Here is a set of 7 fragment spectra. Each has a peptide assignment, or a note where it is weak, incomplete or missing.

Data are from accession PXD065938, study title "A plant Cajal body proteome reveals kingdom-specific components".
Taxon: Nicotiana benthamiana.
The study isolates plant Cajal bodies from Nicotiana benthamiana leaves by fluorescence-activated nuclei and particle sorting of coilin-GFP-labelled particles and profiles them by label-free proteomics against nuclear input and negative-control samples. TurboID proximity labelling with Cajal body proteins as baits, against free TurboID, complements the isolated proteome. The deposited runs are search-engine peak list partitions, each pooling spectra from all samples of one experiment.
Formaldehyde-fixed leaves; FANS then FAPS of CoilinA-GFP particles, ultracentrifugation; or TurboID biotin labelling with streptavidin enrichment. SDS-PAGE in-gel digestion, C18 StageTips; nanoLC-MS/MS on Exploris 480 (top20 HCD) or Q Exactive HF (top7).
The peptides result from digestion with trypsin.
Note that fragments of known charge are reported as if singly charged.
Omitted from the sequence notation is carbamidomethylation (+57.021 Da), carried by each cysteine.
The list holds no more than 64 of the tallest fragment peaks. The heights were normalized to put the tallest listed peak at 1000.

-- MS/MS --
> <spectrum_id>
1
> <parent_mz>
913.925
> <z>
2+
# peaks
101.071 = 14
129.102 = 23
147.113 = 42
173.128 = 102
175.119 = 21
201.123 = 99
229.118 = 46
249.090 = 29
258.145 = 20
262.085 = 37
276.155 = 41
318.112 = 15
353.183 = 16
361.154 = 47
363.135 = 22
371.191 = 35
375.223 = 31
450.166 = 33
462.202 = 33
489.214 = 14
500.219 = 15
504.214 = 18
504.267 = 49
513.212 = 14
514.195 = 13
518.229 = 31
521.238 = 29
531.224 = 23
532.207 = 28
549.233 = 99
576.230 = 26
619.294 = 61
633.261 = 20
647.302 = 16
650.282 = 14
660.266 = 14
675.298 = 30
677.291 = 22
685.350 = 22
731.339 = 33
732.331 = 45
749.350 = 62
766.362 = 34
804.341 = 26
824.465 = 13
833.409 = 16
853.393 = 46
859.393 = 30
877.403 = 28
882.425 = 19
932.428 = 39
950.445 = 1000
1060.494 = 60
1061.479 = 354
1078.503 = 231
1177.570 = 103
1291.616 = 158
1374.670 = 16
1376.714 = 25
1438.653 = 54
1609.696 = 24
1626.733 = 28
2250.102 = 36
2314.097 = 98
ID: SISTM[Oxidation]NVQPSFDEVEK
Confidence in the match: fair, 75%
Interpreted peaks: 101.071 imm(Q), 129.102 y1-H2O, 147.113 y1, 173.128 a2, 201.123 b2, 229.118 internal EV, 249.090 internal TM[Oxidation], 258.145 y2-H2O, 262.085 internal M[Oxidation]N, 276.155 y2, 361.154 internal M[Oxidation]NV, 363.135 internal TM[Oxidation]N, 371.191 b4-H2O, 375.223 y3, 450.166 internal STM[Oxidation]N, 462.202 internal TM[Oxidation]NV, 489.214 internal M[Oxidation]NVQ, 504.267 y4, 518.229 b5-H2O, 576.230 internal PSFDE, 619.294 y5, 633.261 b6-NH3, 650.282 b6, 675.298 internal PSFDEV, 685.350 b7-CH4SO, 731.339 b7-H2O, 749.350 b7, 766.362 y6, 853.393 y7, 859.393 b8-H2O, 877.403 b8, 932.428 y8-H2O, 950.445 y8, 1060.494 y9-H2O, 1078.503 y9, 1177.570 y10, 1291.616 y11, 1438.653 y12, 1609.696 y14-NH3, 1626.733 y14

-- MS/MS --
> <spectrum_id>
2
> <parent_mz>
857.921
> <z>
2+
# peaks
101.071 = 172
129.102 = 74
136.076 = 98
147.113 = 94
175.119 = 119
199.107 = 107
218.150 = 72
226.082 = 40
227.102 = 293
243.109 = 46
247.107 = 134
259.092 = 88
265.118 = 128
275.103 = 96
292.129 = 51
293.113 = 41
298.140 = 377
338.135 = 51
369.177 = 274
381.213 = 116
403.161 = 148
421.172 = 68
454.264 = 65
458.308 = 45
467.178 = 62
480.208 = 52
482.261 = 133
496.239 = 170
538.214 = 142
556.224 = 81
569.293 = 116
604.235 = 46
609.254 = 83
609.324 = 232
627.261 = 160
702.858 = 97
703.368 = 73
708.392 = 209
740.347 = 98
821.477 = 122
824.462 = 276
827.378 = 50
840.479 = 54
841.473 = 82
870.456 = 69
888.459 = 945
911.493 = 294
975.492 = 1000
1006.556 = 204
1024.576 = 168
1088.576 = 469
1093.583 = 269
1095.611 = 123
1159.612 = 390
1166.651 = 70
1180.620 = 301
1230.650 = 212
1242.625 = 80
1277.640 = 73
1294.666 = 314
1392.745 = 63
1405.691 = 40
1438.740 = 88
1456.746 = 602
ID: EEPEAALSPAM[Oxidation]DAVIR
Confidence in the match: fair, 70%
Interpreted peaks: 175.119 y1, 199.107 internal EP-CO, 227.102 internal EP, 259.092 b2, 298.140 internal PEA, 338.135 b3-H2O, 369.177 internal PEAA, 458.308 y4, 467.178 b4-H2O, 482.261 internal PEAAL, 538.214 b5-H2O, 556.224 b5, 569.293 internal PEAALS, 609.254 b6-H2O, 627.261 b6, 740.347 b7, 824.462 y8-CH4SO, 827.378 b8, 870.456 y8-H2O, 888.459 y8, 911.493 y9-CH4SO, 975.492 y9, 1024.576 y10-CH4SO, 1088.576 y10, 1095.611 y11-CH4SO, 1159.612 y11, 1166.651 y12-CH4SO, 1230.650 y12, 1392.745 y14-CH4SO, 1438.740 y14-H2O, 1456.746 y14

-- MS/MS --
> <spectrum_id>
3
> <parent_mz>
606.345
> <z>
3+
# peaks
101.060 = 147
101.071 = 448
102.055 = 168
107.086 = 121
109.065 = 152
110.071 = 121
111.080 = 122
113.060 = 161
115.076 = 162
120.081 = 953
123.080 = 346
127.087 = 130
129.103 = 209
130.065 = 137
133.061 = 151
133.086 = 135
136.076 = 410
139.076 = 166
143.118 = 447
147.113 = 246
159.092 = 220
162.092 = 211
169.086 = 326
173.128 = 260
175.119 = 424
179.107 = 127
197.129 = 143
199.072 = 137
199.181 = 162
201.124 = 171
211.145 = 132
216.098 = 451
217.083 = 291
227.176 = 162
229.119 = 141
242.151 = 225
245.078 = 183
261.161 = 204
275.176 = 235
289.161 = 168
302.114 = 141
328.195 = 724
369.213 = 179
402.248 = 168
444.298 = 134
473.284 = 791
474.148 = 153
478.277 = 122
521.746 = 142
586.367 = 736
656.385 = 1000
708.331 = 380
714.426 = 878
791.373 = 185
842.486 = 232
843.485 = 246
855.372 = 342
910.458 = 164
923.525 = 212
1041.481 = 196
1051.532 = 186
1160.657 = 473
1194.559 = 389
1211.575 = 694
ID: TNVAM[Oxidation]LTILQQIALNR at M+2
Confidence in the match: firm, 99%
Modifications: oxidation on M5
Formula: C78H139N23O24S
Matched intensity: 26%
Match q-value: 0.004
Interpreted peaks: 101.071 imm(Q), 175.119 y1, 199.072 b2-NH3, 216.098 b2, 289.161 y2, 402.248 y3, 473.284 y4, 586.367 y5, 714.426 y6, 842.486 y7, 843.485 y7 iso1

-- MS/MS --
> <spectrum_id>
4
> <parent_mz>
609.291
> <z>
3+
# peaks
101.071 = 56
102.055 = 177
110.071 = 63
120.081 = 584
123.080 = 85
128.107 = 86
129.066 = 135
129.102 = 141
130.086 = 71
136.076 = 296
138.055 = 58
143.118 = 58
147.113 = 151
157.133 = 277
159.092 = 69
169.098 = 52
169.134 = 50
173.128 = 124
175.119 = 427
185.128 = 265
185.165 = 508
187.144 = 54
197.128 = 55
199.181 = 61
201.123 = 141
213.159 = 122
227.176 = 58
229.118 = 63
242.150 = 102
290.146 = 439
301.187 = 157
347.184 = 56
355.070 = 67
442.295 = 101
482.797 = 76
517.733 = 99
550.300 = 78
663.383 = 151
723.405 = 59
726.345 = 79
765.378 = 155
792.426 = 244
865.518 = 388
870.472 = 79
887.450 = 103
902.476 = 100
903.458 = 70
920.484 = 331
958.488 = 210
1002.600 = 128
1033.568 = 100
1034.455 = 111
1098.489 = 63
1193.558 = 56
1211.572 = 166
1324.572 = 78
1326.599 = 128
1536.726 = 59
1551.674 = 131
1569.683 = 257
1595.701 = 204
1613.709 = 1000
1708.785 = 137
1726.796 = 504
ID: no peptide assigned

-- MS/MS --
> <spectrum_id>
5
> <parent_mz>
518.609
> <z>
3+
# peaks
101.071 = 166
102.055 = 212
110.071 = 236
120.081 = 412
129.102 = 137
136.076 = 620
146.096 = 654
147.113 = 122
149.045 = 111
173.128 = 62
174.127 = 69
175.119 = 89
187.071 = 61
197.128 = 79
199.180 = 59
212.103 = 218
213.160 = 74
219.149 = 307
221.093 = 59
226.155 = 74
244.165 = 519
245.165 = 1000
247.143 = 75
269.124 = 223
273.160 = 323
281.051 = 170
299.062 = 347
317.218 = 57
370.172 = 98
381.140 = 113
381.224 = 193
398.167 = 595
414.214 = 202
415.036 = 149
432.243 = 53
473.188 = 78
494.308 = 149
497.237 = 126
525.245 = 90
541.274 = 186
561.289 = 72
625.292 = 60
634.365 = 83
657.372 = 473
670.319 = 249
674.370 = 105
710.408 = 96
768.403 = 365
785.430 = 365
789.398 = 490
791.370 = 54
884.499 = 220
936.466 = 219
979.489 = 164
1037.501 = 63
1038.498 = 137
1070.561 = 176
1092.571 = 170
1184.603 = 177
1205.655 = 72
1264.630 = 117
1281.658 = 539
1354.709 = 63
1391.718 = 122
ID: [Delta:H(2)C(2)]-VFPNGEVQYLHPK
Confidence in the match: good, 85%
Modifications: an acetaldehyde adduct on the N-terminus
Matched intensity: 64%
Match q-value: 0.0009
Interpreted peaks: 101.071 imm(Q), 102.055 imm(E), 110.071 imm(H), 120.081 imm(F), 129.102 y1-H2O, 136.076 imm(Y), 147.113 y1, 187.071 internal GE, 212.103 internal PN, 226.155 y2-H2O, 244.165 y2, 245.165 a2, 269.124 internal PNG, 273.160 b2, 381.224 y3, 398.167 internal PNGE, 414.214 internal YLH, 494.308 y4, 497.237 internal PNGEV, 541.274 b5, 625.292 internal PNGEVQ, 657.372 y5, 670.319 b6, 768.403 y6-NH3, 785.430 y6, 884.499 y7, 1070.561 y9, 1184.603 y10, 1264.630 y11-NH3, 1281.658 y11

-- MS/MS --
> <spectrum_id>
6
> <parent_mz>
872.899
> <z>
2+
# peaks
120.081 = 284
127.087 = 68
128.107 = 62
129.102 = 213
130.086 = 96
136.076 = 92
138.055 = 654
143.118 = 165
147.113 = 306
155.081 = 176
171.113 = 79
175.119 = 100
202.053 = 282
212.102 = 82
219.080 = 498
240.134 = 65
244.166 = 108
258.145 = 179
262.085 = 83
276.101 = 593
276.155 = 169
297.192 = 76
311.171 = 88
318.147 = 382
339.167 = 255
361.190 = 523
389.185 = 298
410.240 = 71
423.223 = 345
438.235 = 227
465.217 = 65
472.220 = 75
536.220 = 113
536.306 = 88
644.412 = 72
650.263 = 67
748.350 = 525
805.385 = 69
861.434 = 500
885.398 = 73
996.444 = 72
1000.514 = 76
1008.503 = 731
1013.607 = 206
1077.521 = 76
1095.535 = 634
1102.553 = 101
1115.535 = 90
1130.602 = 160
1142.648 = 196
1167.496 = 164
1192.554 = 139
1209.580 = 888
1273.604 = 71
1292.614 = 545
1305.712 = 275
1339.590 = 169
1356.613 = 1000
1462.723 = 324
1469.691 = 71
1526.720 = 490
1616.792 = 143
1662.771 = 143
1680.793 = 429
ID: [Acetyl]-GFAFITM[Oxidation]DSLEDANR
Confidence in the match: speculative, 20%
Other contenders: GISIDM[Oxidation]NSFDIEMEK, speculative, 5%
Interpreted peaks under the best match: 120.081 imm(F), 175.119 y1, 318.147 b3, 465.217 b4, 1077.521 b10-CH4SO, 1167.496 y10

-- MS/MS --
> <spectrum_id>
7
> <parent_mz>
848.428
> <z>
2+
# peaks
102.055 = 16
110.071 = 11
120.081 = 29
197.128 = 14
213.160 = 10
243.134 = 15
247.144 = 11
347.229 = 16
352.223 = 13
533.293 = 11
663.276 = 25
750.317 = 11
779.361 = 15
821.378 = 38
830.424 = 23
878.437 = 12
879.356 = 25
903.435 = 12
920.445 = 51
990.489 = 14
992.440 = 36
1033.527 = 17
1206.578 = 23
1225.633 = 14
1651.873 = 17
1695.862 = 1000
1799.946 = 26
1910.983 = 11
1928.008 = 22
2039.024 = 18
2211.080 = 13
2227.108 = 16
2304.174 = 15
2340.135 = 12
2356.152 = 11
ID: VFLETLIEETGCQR at M+1
Confidence in the match: good, 90%
Modifications: only the fixed ones
Formula: C73H119N19O25S
Matched intensity: 9%
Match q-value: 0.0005
Interpreted peaks: 102.055 imm(E), 120.081 imm(F), 247.144 b2, 750.317 y6, 879.356 y7, 992.440 y8, 1206.578 y10